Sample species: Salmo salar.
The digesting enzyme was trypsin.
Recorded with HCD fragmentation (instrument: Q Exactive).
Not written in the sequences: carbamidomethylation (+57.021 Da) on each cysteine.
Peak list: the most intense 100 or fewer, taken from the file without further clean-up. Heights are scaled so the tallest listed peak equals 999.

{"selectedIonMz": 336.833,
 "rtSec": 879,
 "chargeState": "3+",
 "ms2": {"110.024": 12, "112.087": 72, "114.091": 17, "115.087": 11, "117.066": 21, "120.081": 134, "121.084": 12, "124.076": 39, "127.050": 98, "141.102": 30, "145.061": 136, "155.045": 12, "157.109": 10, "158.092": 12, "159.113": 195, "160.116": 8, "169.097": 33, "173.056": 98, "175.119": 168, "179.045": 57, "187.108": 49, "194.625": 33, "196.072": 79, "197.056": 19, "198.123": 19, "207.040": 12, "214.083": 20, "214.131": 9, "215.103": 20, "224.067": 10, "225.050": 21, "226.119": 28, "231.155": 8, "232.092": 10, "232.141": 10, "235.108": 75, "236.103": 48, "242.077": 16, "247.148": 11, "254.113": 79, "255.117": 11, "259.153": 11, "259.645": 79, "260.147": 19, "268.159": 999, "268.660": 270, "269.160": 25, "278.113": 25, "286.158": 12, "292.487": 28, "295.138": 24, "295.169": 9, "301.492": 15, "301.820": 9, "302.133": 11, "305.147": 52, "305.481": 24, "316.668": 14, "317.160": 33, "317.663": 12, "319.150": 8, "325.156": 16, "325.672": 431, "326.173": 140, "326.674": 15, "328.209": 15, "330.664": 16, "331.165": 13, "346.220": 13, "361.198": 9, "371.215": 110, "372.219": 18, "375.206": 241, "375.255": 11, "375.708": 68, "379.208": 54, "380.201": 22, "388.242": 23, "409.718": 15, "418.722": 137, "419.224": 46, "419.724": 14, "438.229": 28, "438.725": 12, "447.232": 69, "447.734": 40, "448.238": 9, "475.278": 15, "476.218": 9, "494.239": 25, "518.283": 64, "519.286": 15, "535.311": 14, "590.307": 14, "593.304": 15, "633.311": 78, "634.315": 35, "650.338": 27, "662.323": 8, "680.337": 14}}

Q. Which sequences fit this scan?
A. DGSVDFGRR
Confidence in the match: 99%
Not ruled out: -

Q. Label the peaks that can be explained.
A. R-NH3 immonium at 112.087 | F immonium at 120.081 | F immonium isotope at 121.084 | a2 at 145.061 | b2-H2O at 155.045 | y1-H2O at 157.109 | y1-NH3 at 158.092 | internal-SV-CO at 159.113 | internal-SV-CO isotope at 160.116 | internal-SV-H2O at 169.097 | b2 at 173.056 | y1 at 175.119 | internal-SV at 187.108 | y3++ at 194.625 | internal-GR at 214.131 | internal-VD at 215.103 | a3 at 232.092 | b3-H2O at 242.077 | y4-NH3++ at 259.645 | y4-NH3++ isotope at 260.147 | y4++ at 268.159 | y4++ isotope at 268.660 | y4++ 2nd isotope at 269.160 | internal-SVD at 302.133 | y5-H2O++ at 316.668 | y5-NH3++ at 317.160 | y5-NH3++ isotope at 317.663 | y5++ at 325.672 | y5++ isotope at 326.173 | y5++ 2nd isotope at 326.674 | internal-FGR at 361.198 | y3-NH3 at 371.215 | y3-NH3 isotope at 372.219 | y6++ at 375.206 | y6++ isotope at 375.708 | y3 at 388.242 | y7-H2O++ at 409.718 | y7++ at 418.722 | y7++ isotope at 419.224 | y7++ 2nd isotope at 419.724 | y8-H2O++ at 438.229 | y8++ at 447.232 | y8++ isotope at 447.734 | y8++ 2nd isotope at 448.238 | y4-NH3 at 518.283 | y4-NH3 isotope at 519.286 | y4 at 535.311 | y5-NH3 at 633.311 | y5-NH3 isotope at 634.315 | y5 at 650.338

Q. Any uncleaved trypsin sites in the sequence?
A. 1: after R8.